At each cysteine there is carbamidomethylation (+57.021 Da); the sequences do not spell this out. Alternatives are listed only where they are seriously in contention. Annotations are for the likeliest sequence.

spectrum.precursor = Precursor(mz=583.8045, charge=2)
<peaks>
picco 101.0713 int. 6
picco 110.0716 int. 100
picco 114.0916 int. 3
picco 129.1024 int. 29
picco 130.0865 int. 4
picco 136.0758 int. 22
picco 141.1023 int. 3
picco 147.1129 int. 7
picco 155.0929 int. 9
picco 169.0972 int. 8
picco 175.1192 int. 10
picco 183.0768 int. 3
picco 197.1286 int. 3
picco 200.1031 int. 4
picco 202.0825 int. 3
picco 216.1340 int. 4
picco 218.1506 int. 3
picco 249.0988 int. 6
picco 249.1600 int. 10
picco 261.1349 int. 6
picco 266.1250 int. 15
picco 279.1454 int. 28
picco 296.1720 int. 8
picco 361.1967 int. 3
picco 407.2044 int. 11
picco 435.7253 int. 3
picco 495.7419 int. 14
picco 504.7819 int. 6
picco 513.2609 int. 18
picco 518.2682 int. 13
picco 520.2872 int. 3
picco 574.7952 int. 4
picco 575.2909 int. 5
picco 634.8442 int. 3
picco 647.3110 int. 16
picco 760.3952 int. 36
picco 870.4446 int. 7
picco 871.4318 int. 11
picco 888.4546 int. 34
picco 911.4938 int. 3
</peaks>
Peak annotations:
175.1192	y1 +R
518.2682	y4 +TQN
647.3110	y5 +E
760.3952	y6 +L
888.4546	y7 +Q
513.2609	y8++ +H
279.1454	b2 +[+42.0106]-VH
407.2044	b3 +Q
520.2872	b4 +L
870.4446	y7-H2O
871.4318	y7-NH3
435.7253	y7-H2O++
261.1349	b2-H2O
114.0916	a1
574.7952	parent-H2O++
575.2909	parent-NH3++
266.1250	int(HQ)
101.0713	imm. Q
110.0716	imm. H
Putative peptide: [+42.0106]-VHQLETQNR
Posterior probability: 90%
Mods: acetylation on the N-terminus; Calculated monoisotopic mass: 1165.5840 Da; Error: +9.0 ppm; Intensity explained: 68%; Cleavages seen: 6 of 8; Protein: Alpha-internexin (INA, Q16352); Position in protein: 112-120

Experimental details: Sample: Homo sapiens. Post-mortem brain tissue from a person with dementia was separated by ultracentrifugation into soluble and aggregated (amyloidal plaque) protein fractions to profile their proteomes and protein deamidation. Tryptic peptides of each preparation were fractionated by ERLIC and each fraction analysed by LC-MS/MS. Sample conditions: run type: fraction series; material: post-mortem brain tissue; clinical group: dementia; fraction: ERLIC fraction 05. Protease used: trypsin. Fragmentation used: HCD.